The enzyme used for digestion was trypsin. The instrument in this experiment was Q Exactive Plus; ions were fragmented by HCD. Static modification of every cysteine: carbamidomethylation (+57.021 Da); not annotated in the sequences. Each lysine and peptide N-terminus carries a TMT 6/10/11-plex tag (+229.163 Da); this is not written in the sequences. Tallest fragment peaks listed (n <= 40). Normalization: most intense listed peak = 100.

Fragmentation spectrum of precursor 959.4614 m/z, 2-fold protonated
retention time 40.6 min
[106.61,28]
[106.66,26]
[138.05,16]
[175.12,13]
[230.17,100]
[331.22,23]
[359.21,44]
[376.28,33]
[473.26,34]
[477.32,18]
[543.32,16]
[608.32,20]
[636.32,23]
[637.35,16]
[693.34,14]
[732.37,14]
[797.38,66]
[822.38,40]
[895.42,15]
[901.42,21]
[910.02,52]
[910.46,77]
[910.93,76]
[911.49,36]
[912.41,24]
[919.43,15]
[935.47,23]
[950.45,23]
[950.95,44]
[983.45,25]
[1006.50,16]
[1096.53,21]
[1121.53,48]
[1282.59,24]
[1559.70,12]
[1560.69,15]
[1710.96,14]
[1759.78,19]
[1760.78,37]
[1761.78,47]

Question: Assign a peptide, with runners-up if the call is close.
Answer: ENYGELADCCTK (99%)

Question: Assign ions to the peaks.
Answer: y1 +K at 376.28 | y2 +T at 477.32 | y3 +C at 637.35 | y4 +C at 797.38 | y5 +D at 912.41 | y6 +A at 983.45 | y7 +L at 1096.53 | y9 +GE at 1282.59 | y11 +NY at 1559.70 | b1 +E at 359.21 | b2 +N at 473.26 | b3 +Y at 636.32 | b4 +G at 693.34 | b5 +E at 822.38 | b6 +L at 935.47 | b7 +A at 1006.50 | b8 +D at 1121.53 | a1 at 331.22 | a3 at 608.32 | p-18^2 at 950.45 | p-17^2 at 950.95 | tag ion at 230.17

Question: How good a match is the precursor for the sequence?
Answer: The calculated m/z comes out at 959.4580, for an error of +3.6 ppm.

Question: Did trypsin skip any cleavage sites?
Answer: None present.